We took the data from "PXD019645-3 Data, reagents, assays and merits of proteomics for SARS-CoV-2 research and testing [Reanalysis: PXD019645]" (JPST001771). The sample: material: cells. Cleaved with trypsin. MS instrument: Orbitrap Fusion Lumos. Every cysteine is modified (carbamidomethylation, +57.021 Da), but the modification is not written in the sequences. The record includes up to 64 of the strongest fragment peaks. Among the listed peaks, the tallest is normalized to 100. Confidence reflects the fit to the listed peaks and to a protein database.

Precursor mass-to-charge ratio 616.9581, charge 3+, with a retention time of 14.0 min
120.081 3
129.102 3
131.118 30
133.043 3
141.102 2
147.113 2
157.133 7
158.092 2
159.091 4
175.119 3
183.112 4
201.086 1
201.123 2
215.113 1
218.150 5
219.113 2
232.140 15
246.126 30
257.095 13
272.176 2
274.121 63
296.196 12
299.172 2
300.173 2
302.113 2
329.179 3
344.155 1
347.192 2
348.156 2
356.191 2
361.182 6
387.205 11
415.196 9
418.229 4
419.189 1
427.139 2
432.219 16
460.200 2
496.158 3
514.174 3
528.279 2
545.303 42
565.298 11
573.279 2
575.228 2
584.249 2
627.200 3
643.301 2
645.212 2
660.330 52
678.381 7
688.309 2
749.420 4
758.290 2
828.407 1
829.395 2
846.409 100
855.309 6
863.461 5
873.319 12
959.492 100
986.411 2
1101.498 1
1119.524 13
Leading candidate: ECHSMLDINALFAEAK (0.90)
Modifications: only the fixed ones
Formula: C79H125N21O26S2
Calculated monoisotopic mass: 1847.8546 Da
Precursor mass error: -1.2 ppm
Bonds covered: 13 of 15
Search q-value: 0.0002
Order taken from the database: E1-H3
Peak assignments:
120.081 3 imm(F)
129.102 3 y1-H2O
131.118 30 none
133.043 3 imm(C(cam))
141.102 2 none
147.113 2 y1
157.133 7 none
158.092 2 none
159.091 4 none
175.119 3 none
183.112 4 none
201.086 1 none
201.123 2 y2-NH3
215.113 1 none
218.150 5 y2
219.113 2 none
232.140 15 none
246.126 30 none
257.095 13 none
272.176 2 none
274.121 63 none
296.196 12 none
299.172 2 none
300.173 2 none
302.113 2 none
329.179 3 y3-H2O
344.155 1 none
347.192 2 y3
348.156 2 none
356.191 2 none
361.182 6 none
387.205 11 none
415.196 9 none
418.229 4 y4
419.189 1 none
427.139 2 b3
432.219 16 none
460.200 2 none
496.158 3 b4-H2O
514.174 3 b4
528.279 2 none
545.303 42 none
565.298 11 y5
573.279 2 none
575.228 2 none
584.249 2 none
627.200 3 b5-H2O
643.301 2 none
645.212 2 b5
660.330 52 none
678.381 7 y6
688.309 2 none
749.420 4 y7
758.290 2 b6
828.407 1 none
829.395 2 none
846.409 100 none
855.309 6 b7-H2O
863.461 5 y8
873.319 12 b7
959.492 100 none
986.411 2 b8
1101.498 1 none
1119.524 13 none